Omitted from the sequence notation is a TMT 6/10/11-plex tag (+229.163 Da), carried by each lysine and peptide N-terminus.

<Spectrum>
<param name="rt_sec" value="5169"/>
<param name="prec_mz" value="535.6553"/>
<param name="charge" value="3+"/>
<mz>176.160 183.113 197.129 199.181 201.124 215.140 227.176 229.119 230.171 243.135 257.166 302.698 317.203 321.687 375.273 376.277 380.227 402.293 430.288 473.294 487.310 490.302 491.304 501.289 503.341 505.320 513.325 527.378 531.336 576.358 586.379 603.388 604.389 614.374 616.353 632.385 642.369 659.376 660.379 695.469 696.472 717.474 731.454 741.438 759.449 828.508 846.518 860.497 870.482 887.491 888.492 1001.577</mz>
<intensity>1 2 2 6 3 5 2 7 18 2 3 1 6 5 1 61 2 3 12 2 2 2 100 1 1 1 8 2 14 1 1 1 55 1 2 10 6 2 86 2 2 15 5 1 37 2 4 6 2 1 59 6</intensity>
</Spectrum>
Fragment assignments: 197.13 (internal IT-H2O) | 199.18 (internal LL-CO) | 201.12 (internal EV-CO) | 215.14 (internal IT) | 227.18 (internal LL) | 229.12 (internal EV) | 230.17 (intact tag) | 243.14 (internal EL) | 302.70 (y3++) | 317.20 (b1) | 376.28 (y1) | 402.29 (a2) | 430.29 (b2) | 473.29 (y6++) | 491.30 (y2) | 503.34 (a3) | 513.33 (b3-H2O) | 531.34 (b3) | 586.38 (y3-H2O) | 604.39 (y3) | 632.39 (a4) | 642.37 (b4-H2O) | 660.38 (b4) | 717.47 (y4) | 731.45 (a5) | 741.44 (b5-H2O) | 759.45 (b5) | 828.51 (y5-H2O) | 846.52 (y5) | 860.50 (a6) | 870.48 (b6-H2O) | 888.49 (b6) | 1001.58 (b7)
Rank 1: SITEVELLDK (confidence 0.99)
Matched intensity: 94% | Bond coverage: 9 of 9 | Precursor neutral mass: 1603.944 Da | Order not fixed by the main ion series: none

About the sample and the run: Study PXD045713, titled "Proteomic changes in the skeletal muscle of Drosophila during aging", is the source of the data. Organism: Drosophila melanogaster. Experimental condition: run type: fraction series; strain: w1118; material: thorax (skeletal muscle), male; mixed conditions: age 1 week and 8 weeks; fraction: 14. Digestion: trypsin. How were the spectra acquired? On Orbitrap Fusion, using HCD.